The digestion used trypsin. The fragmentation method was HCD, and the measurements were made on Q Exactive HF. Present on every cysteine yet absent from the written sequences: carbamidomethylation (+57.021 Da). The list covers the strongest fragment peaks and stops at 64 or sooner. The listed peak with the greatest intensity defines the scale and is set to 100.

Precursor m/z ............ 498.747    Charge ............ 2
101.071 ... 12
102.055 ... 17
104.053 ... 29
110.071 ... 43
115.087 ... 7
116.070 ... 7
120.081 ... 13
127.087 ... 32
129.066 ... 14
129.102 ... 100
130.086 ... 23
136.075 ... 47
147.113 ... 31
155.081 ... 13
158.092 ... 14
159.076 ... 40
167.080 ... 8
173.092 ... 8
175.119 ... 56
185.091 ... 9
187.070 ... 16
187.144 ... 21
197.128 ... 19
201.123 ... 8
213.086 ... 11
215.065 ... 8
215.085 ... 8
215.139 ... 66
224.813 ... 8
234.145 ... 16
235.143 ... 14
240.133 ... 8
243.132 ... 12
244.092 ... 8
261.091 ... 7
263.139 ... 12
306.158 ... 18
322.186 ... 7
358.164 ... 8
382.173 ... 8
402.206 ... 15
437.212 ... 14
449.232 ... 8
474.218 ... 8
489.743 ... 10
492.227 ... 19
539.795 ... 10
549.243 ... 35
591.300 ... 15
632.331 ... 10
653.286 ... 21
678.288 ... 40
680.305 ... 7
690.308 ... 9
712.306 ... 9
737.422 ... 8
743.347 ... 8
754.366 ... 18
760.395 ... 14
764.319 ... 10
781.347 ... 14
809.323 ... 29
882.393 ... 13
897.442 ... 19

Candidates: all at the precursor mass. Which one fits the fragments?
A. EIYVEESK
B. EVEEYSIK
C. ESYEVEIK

A (EIYVEESK).

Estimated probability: 90%
Ions assigned: 102.055 is a1; 129.102 is y1-H2O; 130.086 is y1-NH3; 136.075 is Y immonium; 147.113 is y1; 215.139 is a2; 234.145 is y2; 243.132 is b2; 474.218 is y4-H2O; 489.743 is parent-H2O++; 492.227 is y4; 591.300 is y5; 754.366 is y6